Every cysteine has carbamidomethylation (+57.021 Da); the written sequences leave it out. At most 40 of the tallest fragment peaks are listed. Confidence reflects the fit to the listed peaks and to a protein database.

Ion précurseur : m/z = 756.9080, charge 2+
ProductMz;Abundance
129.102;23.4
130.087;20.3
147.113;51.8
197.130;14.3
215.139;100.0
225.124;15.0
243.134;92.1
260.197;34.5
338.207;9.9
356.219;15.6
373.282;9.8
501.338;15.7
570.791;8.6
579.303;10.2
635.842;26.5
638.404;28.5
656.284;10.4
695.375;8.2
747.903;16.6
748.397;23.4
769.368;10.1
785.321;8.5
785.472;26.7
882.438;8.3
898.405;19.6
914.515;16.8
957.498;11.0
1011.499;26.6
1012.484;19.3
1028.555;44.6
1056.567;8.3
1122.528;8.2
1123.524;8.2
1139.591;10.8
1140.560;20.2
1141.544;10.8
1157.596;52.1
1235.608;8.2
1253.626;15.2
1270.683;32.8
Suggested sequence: ELLENEFHQILK
Probability: 99%
Modifications: none
Molecular formula: C69H109N17O21
Intensity explained: 85%
Bonds covered: 10 of 11
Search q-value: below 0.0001
Protein: Hornerin (HRNR, Q86YZ3)
Location: 35-46
Protein's organism: Homo sapiens
Precursor neutral mass: 1511.801 Da
Order not fixed by the main ion series: E1-L2
Interpreted peaks:
129.10,y1-H2O
130.09,y1-NH3
147.11,y1
215.14,a2
225.12,b2-H2O
243.13,b2
260.20,y2
338.21,b3-H2O
356.22,b3
373.28,y3
501.34,y4
570.79,y9-NH3(2+)
579.30,y9(2+)
635.84,y10(2+)
638.40,y5
747.90,p-H2O(2+)
748.40,p-NH3(2+)
785.47,y6
914.52,y7
1012.48,b8
1028.56,y8
1122.53,b9-H2O
1123.52,b9-H2O iso1
1139.59,y9-H2O
1140.56,y9-NH3
1157.60,y9
1235.61,b10-H2O
1253.63,b10
1270.68,y10

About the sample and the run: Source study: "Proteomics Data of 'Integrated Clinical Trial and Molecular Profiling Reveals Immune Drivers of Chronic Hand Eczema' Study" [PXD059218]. This one is from Homo sapiens. Conditions of this sample: material: skin. Protein digestion was performed with trypsin. MS2 spectra: HCD, acquired on Orbitrap Exploris 480.